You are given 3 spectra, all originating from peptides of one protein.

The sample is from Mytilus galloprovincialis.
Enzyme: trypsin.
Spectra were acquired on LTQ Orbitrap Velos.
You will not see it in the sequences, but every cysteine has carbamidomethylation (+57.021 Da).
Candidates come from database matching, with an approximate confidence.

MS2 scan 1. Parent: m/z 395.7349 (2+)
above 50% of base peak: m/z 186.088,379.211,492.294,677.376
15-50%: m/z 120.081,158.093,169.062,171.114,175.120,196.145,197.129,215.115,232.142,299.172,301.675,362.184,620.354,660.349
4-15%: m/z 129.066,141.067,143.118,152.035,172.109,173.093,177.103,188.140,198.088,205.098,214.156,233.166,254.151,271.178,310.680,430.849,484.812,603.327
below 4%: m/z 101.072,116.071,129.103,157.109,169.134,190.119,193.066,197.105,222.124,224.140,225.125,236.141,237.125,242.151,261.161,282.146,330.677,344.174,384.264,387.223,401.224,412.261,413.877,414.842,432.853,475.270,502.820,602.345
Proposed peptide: LGQIFGR
ID confidence: 99%
Explained peaks:
mz,ion
175.120,y1 +R
232.142,y2 +G
379.211,y3 +F
492.294,y4 +I
620.354,y5 +Q
310.680,y5++
677.376,y6 +G
171.114,b2 +LG
299.172,b3 +Q
412.261,b4 +I
157.109,y1-H2O
158.093,y1-NH3
215.115,y2-NH3
362.184,y3-NH3
475.270,y4-NH3
603.327,y5-NH3
660.349,y6-NH3
330.677,y6-NH3++
282.146,b3-NH3
143.118,a2
271.178,a3
384.264,a4
387.223,parent-NH3++
177.103,int. FG-CO
186.088,int. GQ
205.098,int. FG
214.156,int. QI-CO
233.166,int. IF-CO
242.151,int. QI
261.161,int. IF
101.072,imm(Q)
120.081,imm(F)

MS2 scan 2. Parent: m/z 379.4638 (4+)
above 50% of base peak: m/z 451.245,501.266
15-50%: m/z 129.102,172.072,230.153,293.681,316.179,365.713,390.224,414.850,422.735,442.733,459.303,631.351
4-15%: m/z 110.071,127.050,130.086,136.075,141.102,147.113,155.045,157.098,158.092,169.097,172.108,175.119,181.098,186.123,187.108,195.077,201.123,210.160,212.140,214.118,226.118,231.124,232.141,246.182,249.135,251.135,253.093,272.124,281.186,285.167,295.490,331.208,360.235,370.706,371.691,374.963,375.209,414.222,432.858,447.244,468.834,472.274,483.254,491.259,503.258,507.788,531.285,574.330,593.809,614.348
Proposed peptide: TKVGDIGNVGDVGRK
ID confidence: 99%
Explained peaks:
mz,ion
147.113,y1 +K
360.235,y3 +GR
459.303,y4 +V
574.330,y5 +D
631.351,y6 +G
316.179,y6++
365.713,y7++ +V
422.735,y8++ +N
451.245,y9++ +G
507.788,y10++ +I
593.809,y12++ +GD
501.266,b5
251.135,b5++
614.348,b6 +I
129.102,y1-H2O
130.086,y1-NH3
172.108,y3-NH3++
414.222,y8-NH3++
442.733,y9-NH3++
212.140,b2-H2O
483.254,b5-H2O
374.963,parent-H2O++++
375.209,parent-NH3++++
157.098,int. VG
172.072,int. GN
186.123,int. NV-CO
214.118,int. NV
272.124,int. VGD

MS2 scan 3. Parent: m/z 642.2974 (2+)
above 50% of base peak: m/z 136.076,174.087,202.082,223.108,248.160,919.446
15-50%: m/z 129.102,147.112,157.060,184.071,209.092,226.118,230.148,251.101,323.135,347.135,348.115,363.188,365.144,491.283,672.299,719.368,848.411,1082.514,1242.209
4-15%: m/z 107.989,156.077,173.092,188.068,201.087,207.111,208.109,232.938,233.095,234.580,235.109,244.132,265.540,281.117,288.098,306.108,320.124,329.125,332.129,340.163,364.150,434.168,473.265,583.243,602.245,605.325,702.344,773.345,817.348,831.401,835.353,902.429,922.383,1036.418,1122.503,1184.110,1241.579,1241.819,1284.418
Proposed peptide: NSYAENNKDTK
ID confidence: 99%
Explained peaks:
mz,ion
147.112,y1 +K
248.160,y2 +T
363.188,y3 +D
491.283,y4 +K
605.325,y5 +N
719.368,y6 +N
848.411,y7 +E
919.446,y8 +A
1082.514,y9 +Y
202.082,b2 +NS
365.144,b3 +Y
129.102,y1-H2O
230.148,y2-H2O
702.344,y6-NH3
902.429,y8-NH3
184.071,b2-H2O
347.135,b3-H2O
348.115,b3-NH3
174.087,a2
173.092,int. AE-CO
201.087,int. AE
207.111,int. YA-CO
223.108,int. SY-CO
235.109,int. YA
251.101,int. SY
364.150,int. YAE
136.076,imm(Y)

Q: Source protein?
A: Uncharacterized protein (MGAL_10B077658, A0A8B6E5V0).

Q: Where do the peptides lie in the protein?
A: TKVGDIGNVGDVGRK (116-130), LGQIFGR (288-294), NSYAENNKDTK (327-337).

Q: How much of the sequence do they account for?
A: 33 out of 401 residues (8%).